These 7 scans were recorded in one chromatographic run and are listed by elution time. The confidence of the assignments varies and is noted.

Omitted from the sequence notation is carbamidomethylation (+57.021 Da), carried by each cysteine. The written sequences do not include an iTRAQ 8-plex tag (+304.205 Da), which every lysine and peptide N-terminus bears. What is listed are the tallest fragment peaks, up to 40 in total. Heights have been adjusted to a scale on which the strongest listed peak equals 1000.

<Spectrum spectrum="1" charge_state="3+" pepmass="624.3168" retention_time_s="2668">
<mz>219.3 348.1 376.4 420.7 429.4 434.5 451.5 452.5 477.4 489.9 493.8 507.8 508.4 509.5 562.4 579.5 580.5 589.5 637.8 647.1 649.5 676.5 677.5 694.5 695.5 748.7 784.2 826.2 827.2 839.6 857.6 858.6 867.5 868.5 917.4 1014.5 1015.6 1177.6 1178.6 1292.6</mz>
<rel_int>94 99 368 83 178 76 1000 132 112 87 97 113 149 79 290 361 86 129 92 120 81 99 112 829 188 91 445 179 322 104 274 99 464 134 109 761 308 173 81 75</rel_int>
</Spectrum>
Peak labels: 451.5 is y1; 579.5 is y2; 694.5 is y3; 348.1 is y3(2+); 857.6 is y4; 429.4 is y4(2+); 748.7 is y9(2+); 376.4 is b1; 477.4 is b2; 649.5 is b4; 867.5 is b5; 1014.5 is b6; 507.8 is b6(2+); 1177.6 is b7; 589.5 is b7(2+); 1292.6 is b8; 647.1 is b8(2+); 562.4 is y2-NH3; 676.5 is y3-H2O; 677.5 is y3-NH3; 839.6 is y4-H2O; 637.8 is b8-H2O(2+); 452.5 is y1+i; 580.5 is y2+i; 695.5 is y3+i; 858.6 is y4+i; 868.5 is b5+i; 1015.6 is b6+i; 1178.6 is b7+i
Interpretation: ATGDW(+31.99)FYDQK
ID confidence: 90%
Competing matches: none
Chemical formula: C71[13C]14H123N19[15N]2O26
Error: -3.9 ppm

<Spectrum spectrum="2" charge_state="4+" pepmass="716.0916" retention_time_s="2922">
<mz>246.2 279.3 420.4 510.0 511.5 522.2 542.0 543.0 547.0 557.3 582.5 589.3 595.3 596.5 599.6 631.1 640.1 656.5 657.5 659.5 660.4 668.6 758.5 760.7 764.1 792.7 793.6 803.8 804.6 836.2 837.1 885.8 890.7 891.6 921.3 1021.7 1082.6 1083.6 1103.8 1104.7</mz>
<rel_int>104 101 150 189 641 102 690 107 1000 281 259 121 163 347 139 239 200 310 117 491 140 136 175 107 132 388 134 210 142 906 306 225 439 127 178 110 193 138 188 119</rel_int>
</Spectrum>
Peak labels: 246.2 is y2; 522.2 is y4; 659.5 is y5; 758.5 is y6; 1082.6 is y9; 542.0 is y9(2+); 599.6 is y10(2+); 764.1 is y13(2+); 510.0 is y13(3+); 792.7 is y14(2+); 836.2 is y15(2+); 885.8 is y16(2+); 921.3 is y17(2+); 1103.8 is y19(2+); 420.4 is b1; 557.3 is b2; 279.3 is b2(2+); 656.5 is b3; 1021.7 is b5; 511.5 is b5(2+); 547.0 is b6(2+); 596.5 is b7(2+); 640.1 is b8(2+); 668.6 is b9(2+); 890.7 is b13(2+); 657.5 is b3+i; 660.4 is y5+i; 1083.6 is y9+i
Interpretation: DHVFW(+31.99)AVSGVDDDPNLVHM(+15.99)EAR
ID confidence: 85%
Competing matches: none
Chemical formula: C117[13C]7H185N34[15N]O41S
Error: -0.7 ppm

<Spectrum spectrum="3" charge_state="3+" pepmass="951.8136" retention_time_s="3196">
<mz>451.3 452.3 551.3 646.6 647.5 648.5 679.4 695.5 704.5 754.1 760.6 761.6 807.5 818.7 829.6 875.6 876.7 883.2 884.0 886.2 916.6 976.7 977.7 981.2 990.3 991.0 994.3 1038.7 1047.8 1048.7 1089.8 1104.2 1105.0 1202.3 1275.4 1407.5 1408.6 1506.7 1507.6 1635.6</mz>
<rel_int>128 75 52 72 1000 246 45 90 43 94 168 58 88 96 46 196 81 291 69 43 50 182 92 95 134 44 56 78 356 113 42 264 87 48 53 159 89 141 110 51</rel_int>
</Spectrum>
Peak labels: 451.3 is y1; 647.5 is y3; 760.6 is y4; 875.6 is y5; 976.7 is y6; 1089.8 is y7; 695.5 is b3; 1407.5 is b8; 704.5 is b8(2+); 1506.7 is b9; 754.1 is b9(2+); 1635.6 is b10; 818.7 is b10(2+); 883.2 is b11(2+); 990.3 is b13(2+); 1047.8 is b14(2+); 1104.2 is b15(2+); 1202.3 is b17(2+); 981.2 is b13-H2O(2+); 1038.7 is b14-H2O(2+); 648.5 is y3+i; 761.6 is y4+i; 876.7 is y5+i; 977.7 is y6+i; 1408.6 is b8+i; 1507.6 is b9+i
Interpretation: M(+31.99)VQQCCTYVEEITDLPVK
ID confidence: 85%
Competing matches: none
Chemical formula: C108[13C]14H201N29[15N]2O40S3
Error: -1.0 ppm

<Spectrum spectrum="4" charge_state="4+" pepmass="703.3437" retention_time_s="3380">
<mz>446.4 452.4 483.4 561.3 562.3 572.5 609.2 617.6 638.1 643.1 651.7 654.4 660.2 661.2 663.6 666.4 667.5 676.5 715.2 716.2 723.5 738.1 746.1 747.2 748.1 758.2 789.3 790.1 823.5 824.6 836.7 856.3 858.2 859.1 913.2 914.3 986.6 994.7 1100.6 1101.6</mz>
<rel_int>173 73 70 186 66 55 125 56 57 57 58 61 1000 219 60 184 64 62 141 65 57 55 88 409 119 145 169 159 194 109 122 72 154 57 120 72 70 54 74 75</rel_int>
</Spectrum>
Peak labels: 446.4 is y4; 561.3 is y5; 823.5 is y7; 986.6 is y8; 1100.6 is y9; 746.1 is y13(2+); 789.3 is y14(2+); 858.2 is y15(2+); 452.4 is b1; 666.4 is b3; 723.5 is b4; 617.6 is b8(2+); 758.2 is b11(2+); 913.2 is b14(2+); 994.7 is b15(2+); 562.3 is y5+i; 667.5 is b3+i; 824.6 is y7+i
Interpretation: FVDGLM(+15.99)IHSGDPVNYYVDTAVR, carrying a sodium ion in place of a proton (+21.982 Da) at an undetermined site
ID confidence: 85%
Competing matches: none

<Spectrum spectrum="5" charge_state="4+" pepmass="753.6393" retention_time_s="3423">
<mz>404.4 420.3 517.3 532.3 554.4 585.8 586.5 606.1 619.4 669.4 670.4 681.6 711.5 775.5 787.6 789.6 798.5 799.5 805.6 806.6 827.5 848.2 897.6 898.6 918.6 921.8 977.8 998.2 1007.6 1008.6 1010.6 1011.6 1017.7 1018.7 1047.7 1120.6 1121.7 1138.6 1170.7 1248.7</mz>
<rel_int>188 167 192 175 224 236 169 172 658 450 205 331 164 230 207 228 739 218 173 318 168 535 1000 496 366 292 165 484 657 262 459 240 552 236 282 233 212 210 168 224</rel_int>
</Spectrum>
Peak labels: 1170.7 is y7; 585.8 is y7(2+); 998.2 is y14(2+); 1047.7 is y15(2+); 404.4 is b1; 517.3 is b2; 805.6 is b6; 918.6 is b7; 1017.7 is b8; 848.2 is b14(2+); 921.8 is b15(2+); 977.8 is b16(2+); 1138.6 is y17-H2O(2+); 787.6 is b6-H2O; 681.6 is b11-H2O(2+); 1018.7 is b8+i
Interpretation: VLGSGSLVSM(+15.99)QDEAFP(+15.99)ACKVEF
ID confidence: 35%
Competing matches: none

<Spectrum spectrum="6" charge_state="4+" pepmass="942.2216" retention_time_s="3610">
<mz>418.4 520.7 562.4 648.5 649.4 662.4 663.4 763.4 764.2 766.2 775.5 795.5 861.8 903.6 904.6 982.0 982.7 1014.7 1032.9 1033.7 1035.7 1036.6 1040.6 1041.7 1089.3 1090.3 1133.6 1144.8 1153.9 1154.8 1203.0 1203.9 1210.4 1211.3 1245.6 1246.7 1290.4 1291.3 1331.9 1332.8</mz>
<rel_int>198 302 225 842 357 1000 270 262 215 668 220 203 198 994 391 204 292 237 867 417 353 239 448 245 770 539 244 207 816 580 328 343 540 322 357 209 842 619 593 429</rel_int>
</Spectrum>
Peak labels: 648.5 is y6; 763.4 is y7; 1245.6 is y12; 766.2 is y14(2+); 982.0 is y17(2+); 1032.9 is y18(2+); 1089.3 is y19(2+); 1153.9 is y20(2+); 1210.4 is y21(2+); 1290.4 is y22(2+); 418.4 is b1; 662.4 is b3; 775.5 is b4; 903.6 is b5; 1040.6 is b6; 795.5 is b10(2+); 1144.8 is y20-H2O(2+); 1035.7 is y26(3+) or y10; 649.4 is y6+i; 663.4 is b3+i; 904.6 is b5+i; 1041.7 is b6+i; 1246.7 is y12+i
Interpretation: LEDLQHM(+15.99)CLELTVW(+31.99)DREPLASNDFLGGVR
ID confidence: 85%
Competing matches: none
Chemical formula: C156[13C]7H257N44[15N]O53S2
Error: +3.4 ppm

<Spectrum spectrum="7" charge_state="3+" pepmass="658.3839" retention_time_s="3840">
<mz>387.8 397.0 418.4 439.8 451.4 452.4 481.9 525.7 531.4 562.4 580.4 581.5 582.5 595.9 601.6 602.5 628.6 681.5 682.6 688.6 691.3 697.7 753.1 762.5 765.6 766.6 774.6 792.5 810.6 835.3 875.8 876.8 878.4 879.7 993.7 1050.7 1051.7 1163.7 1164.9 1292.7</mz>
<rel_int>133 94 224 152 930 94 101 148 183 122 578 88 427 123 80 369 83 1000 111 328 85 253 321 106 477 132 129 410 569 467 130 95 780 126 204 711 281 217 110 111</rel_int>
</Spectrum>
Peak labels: 451.4 is y1; 580.4 is y2; 681.5 is y3; 810.6 is y4; 418.4 is b1; 531.4 is b2; 602.5 is b3; 765.6 is b4; 993.7 is b6; 1050.7 is b7; 525.7 is b7(2+); 1163.7 is b8; 582.5 is b8(2+); 1292.7 is b9; 697.7 is b10(2+); 562.4 is y2-H2O; 792.5 is y4-H2O; 481.9 is y6-H2O(2+); 595.9 is y8-H2O(2+); 688.6 is b10-H2O(2+); 753.1 is b11-H2O(2+); 452.4 is y1+i; 581.5 is y2+i; 682.6 is y3+i; 766.6 is b4+i; 1051.7 is b7+i
Interpretation: ILAYIDGLETEK
ID confidence: 99%
Competing matches: none
Chemical formula: C76[13C]14H149N19[15N]2O27
Error: -2.2 ppm

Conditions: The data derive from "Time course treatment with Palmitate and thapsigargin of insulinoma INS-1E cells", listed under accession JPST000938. The sample material stems from Rattus rattus. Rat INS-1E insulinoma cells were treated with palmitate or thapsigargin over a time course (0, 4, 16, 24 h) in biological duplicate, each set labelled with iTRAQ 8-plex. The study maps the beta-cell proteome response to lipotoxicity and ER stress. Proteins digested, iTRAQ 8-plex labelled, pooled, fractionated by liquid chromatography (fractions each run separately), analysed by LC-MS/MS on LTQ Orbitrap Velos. Conditions of this sample: material: INS-1E insulinoma cells; strain: INS-1E. Proteins were cut into peptides with trypsin. Instrument used: LTQ Orbitrap Velos. Fragmentation used: CID. Low-resolution MS/MS; allow 0.5 m/z on fragment masses.